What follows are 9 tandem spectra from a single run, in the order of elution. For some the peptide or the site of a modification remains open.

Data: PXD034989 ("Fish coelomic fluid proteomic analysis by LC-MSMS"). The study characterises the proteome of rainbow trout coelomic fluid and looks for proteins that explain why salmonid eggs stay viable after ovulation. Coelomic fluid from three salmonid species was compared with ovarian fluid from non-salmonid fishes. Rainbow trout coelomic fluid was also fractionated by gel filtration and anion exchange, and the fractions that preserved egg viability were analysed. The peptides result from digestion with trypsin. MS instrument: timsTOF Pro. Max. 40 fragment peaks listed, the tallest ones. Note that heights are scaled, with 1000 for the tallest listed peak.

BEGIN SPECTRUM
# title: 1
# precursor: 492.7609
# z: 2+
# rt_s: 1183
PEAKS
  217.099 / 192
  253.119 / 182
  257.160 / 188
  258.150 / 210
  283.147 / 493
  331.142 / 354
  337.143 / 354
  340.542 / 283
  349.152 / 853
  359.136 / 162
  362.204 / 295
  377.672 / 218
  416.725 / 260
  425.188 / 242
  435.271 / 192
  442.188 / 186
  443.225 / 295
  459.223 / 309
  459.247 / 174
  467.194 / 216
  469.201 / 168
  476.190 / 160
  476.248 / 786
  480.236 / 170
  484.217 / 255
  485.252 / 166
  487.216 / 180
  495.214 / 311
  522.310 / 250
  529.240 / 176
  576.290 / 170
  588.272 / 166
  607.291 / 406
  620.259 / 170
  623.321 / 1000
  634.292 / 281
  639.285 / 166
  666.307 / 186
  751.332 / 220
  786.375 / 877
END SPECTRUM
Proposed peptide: VVYFNSQK
ID confidence: probable, 90%
Also possible: none found
Observed mass: 983.507 Da
Labelled peaks:
y2-H2O: 257.16
internal FNS: 349.15
b3: 362.20
y7++: 443.23
y4-NH3: 459.22
y4: 476.25
b5: 623.32
y6: 786.38

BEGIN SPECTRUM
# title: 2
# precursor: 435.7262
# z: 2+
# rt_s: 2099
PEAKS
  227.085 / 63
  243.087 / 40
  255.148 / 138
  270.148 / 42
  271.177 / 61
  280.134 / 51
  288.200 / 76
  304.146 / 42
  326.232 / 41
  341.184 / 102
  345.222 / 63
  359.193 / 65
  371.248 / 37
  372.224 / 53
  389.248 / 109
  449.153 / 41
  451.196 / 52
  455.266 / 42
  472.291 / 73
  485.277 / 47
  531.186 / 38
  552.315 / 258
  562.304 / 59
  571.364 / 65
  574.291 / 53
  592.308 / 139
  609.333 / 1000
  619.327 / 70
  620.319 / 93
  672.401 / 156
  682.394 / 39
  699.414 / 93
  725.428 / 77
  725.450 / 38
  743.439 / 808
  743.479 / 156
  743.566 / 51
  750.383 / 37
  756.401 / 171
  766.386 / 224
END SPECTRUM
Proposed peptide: NFGYTLR
ID confidence: probable, 95%
Also possible: none found
Observed mass: 869.438 Da
Labelled peaks:
y2-NH3: 271.18
y2: 288.20
y3-NH3: 372.22
y3: 389.25
y4: 552.32
y5-NH3: 592.31
y5: 609.33
y6: 756.40

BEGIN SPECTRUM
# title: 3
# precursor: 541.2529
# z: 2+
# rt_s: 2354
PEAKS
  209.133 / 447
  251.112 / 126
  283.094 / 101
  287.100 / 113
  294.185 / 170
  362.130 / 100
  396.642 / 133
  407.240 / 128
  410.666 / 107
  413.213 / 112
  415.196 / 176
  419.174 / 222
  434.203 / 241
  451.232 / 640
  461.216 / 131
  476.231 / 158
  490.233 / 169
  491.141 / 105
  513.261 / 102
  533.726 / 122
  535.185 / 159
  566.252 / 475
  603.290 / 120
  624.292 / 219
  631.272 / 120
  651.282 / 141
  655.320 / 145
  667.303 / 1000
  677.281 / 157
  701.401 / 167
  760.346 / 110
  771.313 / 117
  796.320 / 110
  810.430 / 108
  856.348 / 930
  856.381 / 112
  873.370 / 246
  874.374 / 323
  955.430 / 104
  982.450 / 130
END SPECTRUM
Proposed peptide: VEWTDFER
ID confidence: outside chance, 35%
Also possible: none found
Observed mass: 1080.491 Da
Labelled peaks:
b3: 415.20
y3-NH3: 434.20
y3: 451.23
y4: 566.25
b5: 631.27
y5: 667.30

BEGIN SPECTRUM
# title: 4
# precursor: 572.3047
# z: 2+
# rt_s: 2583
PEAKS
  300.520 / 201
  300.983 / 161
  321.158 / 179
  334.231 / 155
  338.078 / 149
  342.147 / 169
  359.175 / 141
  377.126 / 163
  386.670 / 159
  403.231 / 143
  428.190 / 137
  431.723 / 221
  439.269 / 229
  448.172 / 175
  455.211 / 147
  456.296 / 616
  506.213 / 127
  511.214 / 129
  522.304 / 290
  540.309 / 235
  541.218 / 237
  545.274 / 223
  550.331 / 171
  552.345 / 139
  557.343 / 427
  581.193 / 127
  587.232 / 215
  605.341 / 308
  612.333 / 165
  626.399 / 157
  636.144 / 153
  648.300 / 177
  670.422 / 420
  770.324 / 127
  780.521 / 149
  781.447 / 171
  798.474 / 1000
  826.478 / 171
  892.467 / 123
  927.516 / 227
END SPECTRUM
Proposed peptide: ESPTATTPLAR
ID confidence: favoured, 65%
Also possible: none found
Observed mass: 1142.595 Da
Labelled peaks:
y4-NH3: 439.27
y4: 456.30
y5-NH3: 540.31
y5: 557.34
y9: 927.52

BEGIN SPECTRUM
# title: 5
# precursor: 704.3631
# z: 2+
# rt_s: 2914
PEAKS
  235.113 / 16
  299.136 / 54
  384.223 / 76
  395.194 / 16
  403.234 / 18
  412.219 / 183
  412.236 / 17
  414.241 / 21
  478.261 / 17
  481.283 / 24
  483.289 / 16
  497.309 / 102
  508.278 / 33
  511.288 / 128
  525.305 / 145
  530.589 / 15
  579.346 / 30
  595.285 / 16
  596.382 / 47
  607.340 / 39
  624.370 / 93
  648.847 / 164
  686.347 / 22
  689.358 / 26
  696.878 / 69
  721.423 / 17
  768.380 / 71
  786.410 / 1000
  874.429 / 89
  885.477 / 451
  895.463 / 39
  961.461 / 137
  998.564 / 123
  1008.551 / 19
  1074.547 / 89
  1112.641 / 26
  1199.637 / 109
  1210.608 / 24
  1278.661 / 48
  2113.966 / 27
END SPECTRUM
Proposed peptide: AYVLSSTGELPDR
ID confidence: favoured, 80%
Also possible: none found
Observed mass: 1406.712 Da
Labelled peaks:
y6: 686.35
y8: 874.43
y9: 961.46
y10: 1074.55

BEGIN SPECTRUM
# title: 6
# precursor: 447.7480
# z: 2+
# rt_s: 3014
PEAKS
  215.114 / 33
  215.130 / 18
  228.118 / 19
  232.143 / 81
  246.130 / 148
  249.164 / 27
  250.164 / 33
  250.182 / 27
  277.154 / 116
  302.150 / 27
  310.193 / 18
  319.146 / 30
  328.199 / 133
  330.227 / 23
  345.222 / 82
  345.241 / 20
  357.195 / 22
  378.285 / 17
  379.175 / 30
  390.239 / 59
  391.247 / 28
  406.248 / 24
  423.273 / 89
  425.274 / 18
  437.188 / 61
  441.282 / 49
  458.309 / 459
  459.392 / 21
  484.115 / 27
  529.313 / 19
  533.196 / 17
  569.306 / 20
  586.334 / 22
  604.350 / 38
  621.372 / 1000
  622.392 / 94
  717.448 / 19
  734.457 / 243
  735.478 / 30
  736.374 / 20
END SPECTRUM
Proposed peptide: C[+57.0215]LYLLGR
ID confidence: probable, 90%
Also possible: none found
Observed mass: 893.481 Da
Labelled peaks:
y2-NH3: 215.11
y2: 232.14
a2: 246.13
internal LY: 277.15
y3-NH3: 328.20
y3: 345.22
internal LYL: 390.24
b3: 437.19
y4-NH3: 441.28
y4: 458.31
y5-NH3: 604.35
y5: 621.37
y6: 734.46

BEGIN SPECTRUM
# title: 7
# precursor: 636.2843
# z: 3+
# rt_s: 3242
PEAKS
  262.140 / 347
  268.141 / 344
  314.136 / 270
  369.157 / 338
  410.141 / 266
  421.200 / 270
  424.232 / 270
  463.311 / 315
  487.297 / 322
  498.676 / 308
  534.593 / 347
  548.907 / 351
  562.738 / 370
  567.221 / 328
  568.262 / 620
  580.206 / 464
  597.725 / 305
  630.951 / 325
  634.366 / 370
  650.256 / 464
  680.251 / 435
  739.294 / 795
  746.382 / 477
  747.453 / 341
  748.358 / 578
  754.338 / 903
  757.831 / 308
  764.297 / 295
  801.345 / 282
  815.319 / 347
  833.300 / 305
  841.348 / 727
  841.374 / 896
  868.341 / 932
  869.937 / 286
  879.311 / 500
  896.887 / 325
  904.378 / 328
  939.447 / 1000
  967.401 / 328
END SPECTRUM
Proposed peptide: SHDLNGDEVVSWEEYK
ID confidence: probable, 90%
Also possible: none found
Observed mass: 1905.831 Da
Labelled peaks:
y5-NH3++: 369.16
y3-H2O: 421.20
y4: 568.26
b7: 739.29
y5: 754.34
y6: 841.37
b8: 868.34
b9: 967.40

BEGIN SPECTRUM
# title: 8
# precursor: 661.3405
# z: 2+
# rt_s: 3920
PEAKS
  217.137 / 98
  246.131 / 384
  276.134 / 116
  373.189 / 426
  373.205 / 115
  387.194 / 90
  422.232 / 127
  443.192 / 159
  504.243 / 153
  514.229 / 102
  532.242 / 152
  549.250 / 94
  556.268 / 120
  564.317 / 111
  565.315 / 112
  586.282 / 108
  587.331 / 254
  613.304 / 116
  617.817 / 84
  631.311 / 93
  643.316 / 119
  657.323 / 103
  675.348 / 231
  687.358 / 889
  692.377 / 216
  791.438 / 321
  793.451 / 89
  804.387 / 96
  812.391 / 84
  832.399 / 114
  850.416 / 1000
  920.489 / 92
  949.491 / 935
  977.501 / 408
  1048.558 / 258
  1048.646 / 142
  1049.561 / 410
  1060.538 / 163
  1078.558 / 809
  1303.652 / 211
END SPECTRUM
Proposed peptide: C[+57.0215]LVVYPWTQR
ID confidence: probable, 90%
Also possible: none found
Observed mass: 1320.666 Da
Labelled peaks:
a2: 246.13
b3: 373.19
y3-NH3: 387.19
y5: 687.36
y6: 850.42
y7: 949.49
y8: 1048.56

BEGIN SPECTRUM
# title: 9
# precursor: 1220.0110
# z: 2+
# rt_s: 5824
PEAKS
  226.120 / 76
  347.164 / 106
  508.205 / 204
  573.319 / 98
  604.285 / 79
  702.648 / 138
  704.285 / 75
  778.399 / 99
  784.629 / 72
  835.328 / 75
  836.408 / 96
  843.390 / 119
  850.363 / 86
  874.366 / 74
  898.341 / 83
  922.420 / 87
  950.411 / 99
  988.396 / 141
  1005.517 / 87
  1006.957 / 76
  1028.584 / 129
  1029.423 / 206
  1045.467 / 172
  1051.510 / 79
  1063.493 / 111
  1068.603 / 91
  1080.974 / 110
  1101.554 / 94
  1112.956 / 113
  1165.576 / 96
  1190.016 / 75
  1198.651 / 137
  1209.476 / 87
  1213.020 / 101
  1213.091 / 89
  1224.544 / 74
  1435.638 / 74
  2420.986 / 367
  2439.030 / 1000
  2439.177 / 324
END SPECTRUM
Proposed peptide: DHDHGDRPDHGHGRNHDHGDR
ID confidence: uncertain, 60%
Also possible: none found
Observed mass: 2438.007 Da
Labelled peaks:
y3: 347.16
y7: 850.36
y9-H2O: 1045.47
y9: 1063.49
precursor: 2439.03